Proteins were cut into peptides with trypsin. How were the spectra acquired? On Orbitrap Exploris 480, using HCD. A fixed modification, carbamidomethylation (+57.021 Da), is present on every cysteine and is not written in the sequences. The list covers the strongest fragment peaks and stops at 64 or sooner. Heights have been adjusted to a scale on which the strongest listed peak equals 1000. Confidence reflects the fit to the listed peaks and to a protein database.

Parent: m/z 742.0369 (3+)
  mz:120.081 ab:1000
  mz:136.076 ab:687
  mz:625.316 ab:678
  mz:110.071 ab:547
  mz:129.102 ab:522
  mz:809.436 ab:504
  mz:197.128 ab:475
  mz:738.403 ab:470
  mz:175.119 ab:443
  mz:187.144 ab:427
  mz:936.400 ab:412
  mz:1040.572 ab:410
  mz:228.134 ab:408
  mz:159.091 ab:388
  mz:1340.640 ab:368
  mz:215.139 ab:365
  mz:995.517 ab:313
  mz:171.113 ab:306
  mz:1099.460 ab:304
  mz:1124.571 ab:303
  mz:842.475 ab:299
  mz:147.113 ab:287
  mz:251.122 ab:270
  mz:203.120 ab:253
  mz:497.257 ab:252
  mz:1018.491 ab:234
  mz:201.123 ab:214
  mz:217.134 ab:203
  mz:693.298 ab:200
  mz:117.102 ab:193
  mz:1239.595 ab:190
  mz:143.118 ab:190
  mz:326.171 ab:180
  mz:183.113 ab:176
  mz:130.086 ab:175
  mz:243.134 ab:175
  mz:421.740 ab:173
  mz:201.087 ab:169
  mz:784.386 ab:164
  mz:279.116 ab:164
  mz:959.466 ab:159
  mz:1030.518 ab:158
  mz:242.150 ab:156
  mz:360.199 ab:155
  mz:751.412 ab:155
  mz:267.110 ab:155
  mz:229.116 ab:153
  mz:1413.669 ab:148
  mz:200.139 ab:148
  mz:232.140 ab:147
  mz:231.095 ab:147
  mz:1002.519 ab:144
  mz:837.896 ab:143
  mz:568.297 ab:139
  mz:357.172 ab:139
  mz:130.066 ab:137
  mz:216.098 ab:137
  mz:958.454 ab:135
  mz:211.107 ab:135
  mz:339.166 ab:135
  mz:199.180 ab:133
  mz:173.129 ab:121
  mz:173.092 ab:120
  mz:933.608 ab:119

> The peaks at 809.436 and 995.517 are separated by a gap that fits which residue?
For a gap of 186.081, the match is tryptophan (W), with residue mass 186.079.

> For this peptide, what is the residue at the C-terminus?
Arginine [R].

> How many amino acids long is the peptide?
Peptide length = 21 residues.

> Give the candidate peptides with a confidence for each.
LTEAELGAVTDEWALGAHQGR
Confidence: high

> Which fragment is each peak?
110.071 is H immonium, 159.091 is W immonium, 175.119 is y1, 187.144 is a2, 197.128 is b2-H2O, 215.139 is b2, 228.134 is int GAV, 232.140 is y2, 242.150 is int LGA, 326.171 is b3-H2O, 360.199 is y3, 497.257 is y4, 568.297 is y5, 625.316 is y6, 738.403 is y7, 784.386 is y15²⁺, 809.436 is y8, 995.517 is y9, 1124.571 is y10, 1239.595 is y11, 1340.640 is y12

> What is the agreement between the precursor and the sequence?
Calculated m/z: 742.0379; error: -1.4 ppm.